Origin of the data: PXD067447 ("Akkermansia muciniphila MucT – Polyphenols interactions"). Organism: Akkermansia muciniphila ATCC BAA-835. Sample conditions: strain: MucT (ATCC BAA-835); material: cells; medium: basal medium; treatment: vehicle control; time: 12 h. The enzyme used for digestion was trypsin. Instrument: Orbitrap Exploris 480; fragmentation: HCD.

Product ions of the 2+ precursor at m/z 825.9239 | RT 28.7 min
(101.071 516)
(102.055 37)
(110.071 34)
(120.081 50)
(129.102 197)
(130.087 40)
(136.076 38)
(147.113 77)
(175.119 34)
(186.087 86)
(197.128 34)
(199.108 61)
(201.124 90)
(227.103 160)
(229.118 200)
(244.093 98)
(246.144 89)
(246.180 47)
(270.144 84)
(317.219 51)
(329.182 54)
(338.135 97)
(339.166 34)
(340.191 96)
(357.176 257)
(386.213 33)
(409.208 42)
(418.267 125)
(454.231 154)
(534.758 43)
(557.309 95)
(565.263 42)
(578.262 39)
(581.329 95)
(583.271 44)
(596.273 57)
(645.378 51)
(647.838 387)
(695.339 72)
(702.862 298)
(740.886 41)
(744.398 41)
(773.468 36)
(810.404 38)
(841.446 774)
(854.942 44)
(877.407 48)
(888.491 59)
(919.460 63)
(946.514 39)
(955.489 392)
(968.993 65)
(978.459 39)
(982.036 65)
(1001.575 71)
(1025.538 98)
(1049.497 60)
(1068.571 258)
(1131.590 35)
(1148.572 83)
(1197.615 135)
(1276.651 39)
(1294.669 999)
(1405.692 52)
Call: LDQPELNPYYTAVK
Probability correct: 0.99
Close rivals: -
Modifications: none
Formula: C76H115N17O24
Calculated monoisotopic mass: 1649.8301 Da
Error: +1.9 ppm
Matched intensity: 77%
Cleavages seen: 12 of 13
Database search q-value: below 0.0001
Protein: Phenylalanine--tRNA ligase beta subunit (pheT, B2UP38)
Location: 208-221
Taxon: Akkermansia muciniphila
Measured neutral mass: 1649.833 Da
Fragment annotation:
imm(Q) 101.071
imm(E) 102.055
y1-18 129.102
y1-17 130.087
imm(Y) 136.076
y1 147.113
internal-PE-28 199.108
a2 201.124
internal-PE 227.103
b2 229.118
internal-DQ 244.093
y2 246.180
y3 317.219
a3 329.182
b3-18 339.166
b3 357.176
y4 418.267
b4 454.231
b5-18 565.263
y5 581.329
b5 583.271
internal-PYYTA 596.273
y11^2 647.838
internal-PYYTAV 695.339
y12-18^2 702.862
y6 744.398
b7 810.404
y7 841.446
y8 955.489
y9 1068.571
y10 1197.615
y11-18 1276.651
y11 1294.669
y12-17 1405.692